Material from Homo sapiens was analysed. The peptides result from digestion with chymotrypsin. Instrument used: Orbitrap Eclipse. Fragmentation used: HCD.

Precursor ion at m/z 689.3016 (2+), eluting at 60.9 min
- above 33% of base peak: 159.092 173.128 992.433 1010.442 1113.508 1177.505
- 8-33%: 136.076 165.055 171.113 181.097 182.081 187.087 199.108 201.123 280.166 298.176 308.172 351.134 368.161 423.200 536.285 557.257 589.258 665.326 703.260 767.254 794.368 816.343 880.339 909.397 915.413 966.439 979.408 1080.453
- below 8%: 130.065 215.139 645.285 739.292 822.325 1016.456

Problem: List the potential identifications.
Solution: AVHDLEEDTWY
P(correct): 99%
Other possibilities: -

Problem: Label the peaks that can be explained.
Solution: imm. W = 159.092, b9 = 1010.442, b9-H2O = 992.433, b8 = 909.397, y1 = 182.081, b6 = 665.326, b5 = 536.285, imm. Y = 136.076, b4 = 423.200, b7 = 794.368, b3 = 308.172, b2 = 171.113, y2 = 368.161

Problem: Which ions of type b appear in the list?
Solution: b2, b3, b4, b5, b6, b7, b8 and b9.